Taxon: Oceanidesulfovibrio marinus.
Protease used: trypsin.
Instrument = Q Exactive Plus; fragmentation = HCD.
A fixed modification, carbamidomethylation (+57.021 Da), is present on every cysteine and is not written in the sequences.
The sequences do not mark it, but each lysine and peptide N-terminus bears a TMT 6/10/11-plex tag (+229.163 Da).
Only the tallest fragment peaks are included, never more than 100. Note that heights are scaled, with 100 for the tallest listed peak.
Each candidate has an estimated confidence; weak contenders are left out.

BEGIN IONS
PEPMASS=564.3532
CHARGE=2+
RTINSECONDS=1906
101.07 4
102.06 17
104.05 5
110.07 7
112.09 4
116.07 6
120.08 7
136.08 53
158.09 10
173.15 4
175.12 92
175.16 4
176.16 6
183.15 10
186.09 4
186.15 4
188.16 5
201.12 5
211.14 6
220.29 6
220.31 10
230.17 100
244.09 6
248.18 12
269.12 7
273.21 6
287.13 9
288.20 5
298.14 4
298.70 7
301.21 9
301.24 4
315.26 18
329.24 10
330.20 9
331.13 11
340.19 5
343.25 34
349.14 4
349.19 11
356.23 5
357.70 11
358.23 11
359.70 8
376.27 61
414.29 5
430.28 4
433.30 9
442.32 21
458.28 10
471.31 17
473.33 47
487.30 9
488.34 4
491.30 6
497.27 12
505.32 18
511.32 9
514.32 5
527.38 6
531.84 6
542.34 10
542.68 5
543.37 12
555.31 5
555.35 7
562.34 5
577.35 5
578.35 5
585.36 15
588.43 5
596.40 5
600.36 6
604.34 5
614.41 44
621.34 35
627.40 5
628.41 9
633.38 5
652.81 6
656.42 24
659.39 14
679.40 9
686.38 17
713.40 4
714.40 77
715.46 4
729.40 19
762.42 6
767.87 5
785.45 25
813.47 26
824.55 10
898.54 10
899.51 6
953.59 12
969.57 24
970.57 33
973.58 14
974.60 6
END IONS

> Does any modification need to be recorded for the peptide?
Modifications to report: none.

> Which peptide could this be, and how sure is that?
LVTAPLER, 99%

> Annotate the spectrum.
102.06 -> imm E | 112.09 -> imm R-NH3 | 158.09 -> y(1)-NH3 | 175.12 -> y(1) | 230.17 -> intact tag | 287.13 -> y(2)-NH3 | 315.26 -> a(1) | 340.19 -> int PLE | 343.25 -> b(1) | 442.32 -> b(2) | 497.27 -> y(4)-NH3 | 543.37 -> b(3) | 555.35 -> precursor-H2O++ | 596.40 -> b(4)-H2O | 614.41 -> b(4) | 686.38 -> y(6) | 785.45 -> y(7) | 824.55 -> b(6) | 953.59 -> b(7)
Likely interfering peptide: AVAEEVAMPADK/3 at m/z 563.65, with 376.27 -> y(1) | 471.31 -> b(3) | 491.30 -> y(2) | 562.34 -> y(3) | 600.36 -> b(4) | 659.39 -> y(4) | 729.40 -> b(5)